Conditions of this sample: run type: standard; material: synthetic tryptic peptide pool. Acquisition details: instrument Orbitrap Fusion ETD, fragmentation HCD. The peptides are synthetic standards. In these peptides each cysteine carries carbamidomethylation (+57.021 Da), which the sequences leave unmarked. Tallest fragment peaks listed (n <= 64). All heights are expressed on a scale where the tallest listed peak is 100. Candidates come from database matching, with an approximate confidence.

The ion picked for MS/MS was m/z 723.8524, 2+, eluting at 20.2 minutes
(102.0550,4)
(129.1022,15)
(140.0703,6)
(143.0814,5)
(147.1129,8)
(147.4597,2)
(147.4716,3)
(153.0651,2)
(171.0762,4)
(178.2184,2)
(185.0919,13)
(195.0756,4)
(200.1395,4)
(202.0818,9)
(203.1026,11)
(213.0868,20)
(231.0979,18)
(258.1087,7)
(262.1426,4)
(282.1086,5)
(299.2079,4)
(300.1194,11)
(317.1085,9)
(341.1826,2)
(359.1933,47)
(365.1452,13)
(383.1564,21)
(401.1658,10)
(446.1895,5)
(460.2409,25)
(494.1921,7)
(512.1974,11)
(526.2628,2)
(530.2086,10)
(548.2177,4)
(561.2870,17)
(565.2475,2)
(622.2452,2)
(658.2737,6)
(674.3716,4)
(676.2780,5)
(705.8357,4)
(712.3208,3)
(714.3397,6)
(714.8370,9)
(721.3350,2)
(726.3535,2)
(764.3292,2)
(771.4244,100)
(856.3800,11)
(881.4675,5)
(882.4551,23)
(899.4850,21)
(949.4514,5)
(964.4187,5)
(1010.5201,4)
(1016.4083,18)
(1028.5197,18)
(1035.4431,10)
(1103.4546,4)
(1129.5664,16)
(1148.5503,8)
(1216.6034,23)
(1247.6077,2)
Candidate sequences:
* ETSTEQPLTTPDK (secure)
Modified residues: none
Elemental formula: C60H99N15O26
Theoretical neutral mass: 1445.6886 Da
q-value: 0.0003
Neutral mass: 1445.690 Da
Peak annotations:
102.0550 a1
129.1022 y1-H2O
147.1129 y1
203.1026 a2
213.0868 b2-H2O
231.0979 b2
258.1087 int. EQ
262.1426 y2
300.1194 b3-H2O
341.1826 y3-H2O
359.1933 y3
401.1658 b4-H2O
446.1895 int. STEQ
460.2409 y4
530.2086 b5-H2O
548.2177 b5
561.2870 y5
658.2737 b6-H2O
674.3716 y6
676.2780 b6
714.8370 parent-H2O²⁺
771.4244 y7
881.4675 y8-H2O
882.4551 y8-NH3
899.4850 y8
1010.5201 y9-H2O
1028.5197 y9
1129.5664 y10
1216.6034 y11